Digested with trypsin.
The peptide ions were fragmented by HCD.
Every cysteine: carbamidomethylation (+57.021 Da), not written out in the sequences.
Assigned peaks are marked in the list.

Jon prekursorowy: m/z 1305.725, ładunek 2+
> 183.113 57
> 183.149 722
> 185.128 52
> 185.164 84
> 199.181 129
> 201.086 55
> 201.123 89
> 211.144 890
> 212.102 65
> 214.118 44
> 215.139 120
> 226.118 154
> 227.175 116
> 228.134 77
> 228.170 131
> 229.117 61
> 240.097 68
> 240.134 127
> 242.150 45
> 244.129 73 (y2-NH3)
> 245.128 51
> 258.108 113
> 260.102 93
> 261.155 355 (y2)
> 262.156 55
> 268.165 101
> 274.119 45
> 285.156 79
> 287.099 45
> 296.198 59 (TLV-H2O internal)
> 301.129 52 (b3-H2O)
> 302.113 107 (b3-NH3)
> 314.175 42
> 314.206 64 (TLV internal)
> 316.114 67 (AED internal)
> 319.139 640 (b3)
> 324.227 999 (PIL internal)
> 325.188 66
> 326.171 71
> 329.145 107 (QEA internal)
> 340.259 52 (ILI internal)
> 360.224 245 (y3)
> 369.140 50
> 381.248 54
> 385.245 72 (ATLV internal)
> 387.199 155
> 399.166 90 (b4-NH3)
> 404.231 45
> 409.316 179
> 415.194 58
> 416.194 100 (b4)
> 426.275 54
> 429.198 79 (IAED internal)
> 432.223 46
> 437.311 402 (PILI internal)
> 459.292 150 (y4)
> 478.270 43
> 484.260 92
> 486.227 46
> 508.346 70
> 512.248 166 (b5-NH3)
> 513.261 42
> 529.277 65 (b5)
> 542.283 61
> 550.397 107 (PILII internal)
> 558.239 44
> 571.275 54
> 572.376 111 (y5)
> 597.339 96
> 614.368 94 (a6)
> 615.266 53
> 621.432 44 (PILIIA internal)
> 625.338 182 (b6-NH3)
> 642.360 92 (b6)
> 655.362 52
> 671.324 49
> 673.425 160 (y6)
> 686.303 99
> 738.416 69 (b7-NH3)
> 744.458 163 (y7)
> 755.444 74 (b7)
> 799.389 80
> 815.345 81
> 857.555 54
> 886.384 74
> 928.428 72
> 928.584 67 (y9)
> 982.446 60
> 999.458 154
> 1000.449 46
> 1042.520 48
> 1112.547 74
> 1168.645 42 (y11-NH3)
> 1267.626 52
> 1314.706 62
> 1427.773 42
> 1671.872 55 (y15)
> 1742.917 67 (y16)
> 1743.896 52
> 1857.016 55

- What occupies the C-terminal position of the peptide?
  Lysine [K].

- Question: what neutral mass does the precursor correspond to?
  Multiplying (m/z − 1.00728) by 2 gives a neutral mass of 2609.435 Da.

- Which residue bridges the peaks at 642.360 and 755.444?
  Here the gap is 113.084, a match for leucine or isoleucine (L/I) with its residue mass of 113.084.

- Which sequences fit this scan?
    NGFPILIIAEDIEQEALATLVVNK, firm, 99%

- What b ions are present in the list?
  b3, b4, b5, b6 and b7.

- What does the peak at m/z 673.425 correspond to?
  The peak at m/z 673.425 is the ion y6, which here means the last 6 residues (TLVVNK), charge 1+.

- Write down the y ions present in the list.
  y2, y3, y4, y5, y6, y7, y9, y15 and y16.

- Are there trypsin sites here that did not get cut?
  None.